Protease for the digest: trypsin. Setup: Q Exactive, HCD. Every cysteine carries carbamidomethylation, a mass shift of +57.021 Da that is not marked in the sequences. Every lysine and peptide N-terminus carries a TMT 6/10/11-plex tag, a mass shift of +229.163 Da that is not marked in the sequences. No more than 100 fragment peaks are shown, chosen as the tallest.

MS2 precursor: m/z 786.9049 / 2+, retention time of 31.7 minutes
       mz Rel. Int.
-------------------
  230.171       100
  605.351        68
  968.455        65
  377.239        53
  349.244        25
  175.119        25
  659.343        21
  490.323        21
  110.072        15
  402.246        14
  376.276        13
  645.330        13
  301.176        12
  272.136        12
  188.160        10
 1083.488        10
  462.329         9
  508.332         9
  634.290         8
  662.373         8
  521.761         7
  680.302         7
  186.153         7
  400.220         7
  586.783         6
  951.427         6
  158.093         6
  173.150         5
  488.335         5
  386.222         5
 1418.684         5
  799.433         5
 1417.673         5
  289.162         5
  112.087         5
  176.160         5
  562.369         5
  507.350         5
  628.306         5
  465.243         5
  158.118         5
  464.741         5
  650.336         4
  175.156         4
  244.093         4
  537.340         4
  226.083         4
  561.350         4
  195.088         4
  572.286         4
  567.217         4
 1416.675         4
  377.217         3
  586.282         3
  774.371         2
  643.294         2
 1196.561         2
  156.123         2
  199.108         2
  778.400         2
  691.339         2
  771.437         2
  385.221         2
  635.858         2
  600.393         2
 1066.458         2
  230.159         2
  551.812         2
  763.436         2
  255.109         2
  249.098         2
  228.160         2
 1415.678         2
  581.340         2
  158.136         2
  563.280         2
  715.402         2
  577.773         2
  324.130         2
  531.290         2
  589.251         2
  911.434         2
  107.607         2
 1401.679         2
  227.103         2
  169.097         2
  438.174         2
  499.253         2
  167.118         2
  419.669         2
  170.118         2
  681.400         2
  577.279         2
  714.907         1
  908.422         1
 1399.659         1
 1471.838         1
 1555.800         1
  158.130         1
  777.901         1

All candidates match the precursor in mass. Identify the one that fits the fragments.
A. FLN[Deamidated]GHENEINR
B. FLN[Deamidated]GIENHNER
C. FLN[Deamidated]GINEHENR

The answer is FLN[Deamidated]GHENEINR, option A. b and y ions with a match: 19 for A, 9 for B and 10 for C.

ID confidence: 0.99
Ions assigned: 110.072 = imm. H; 112.087 = imm. R-NH3; 158.093 = y(1)-NH3; 175.119 = y(1); 195.088 = internal GH; 226.083 = internal EN-H2O; 230.171 = cleaved tag; 244.093 = internal EN; 272.136 = y(2)-NH3; 289.162 = y(2); 324.130 = internal GHE; 349.244 = a(1); 377.239 = b(1); 385.221 = y(3)-NH3; 400.220 = b(5)++; 402.246 = y(3); 438.174 = internal GHEN; 462.329 = a(2); 464.741 = b(6)++; 465.243 = b(6)++ isotope; 490.323 = b(2); 521.761 = b(7)++; 531.290 = y(4); 577.279 = b(8)-H2O++; 577.773 = b(8)-NH3++; 586.282 = b(8)++; 605.351 = b(3); 628.306 = y(5)-NH3; 645.330 = y(5); 662.373 = b(4); 691.339 = b(10)-NH3++; 771.437 = a(5); 774.371 = y(6); 777.901 = parent-H2O++; 778.400 = parent-H2O++ isotope; 799.433 = b(5); 911.434 = y(7); 951.427 = y(8)-NH3; 968.455 = y(8); 1066.458 = y(9)-NH3; 1083.488 = y(9); 1196.561 = y(10)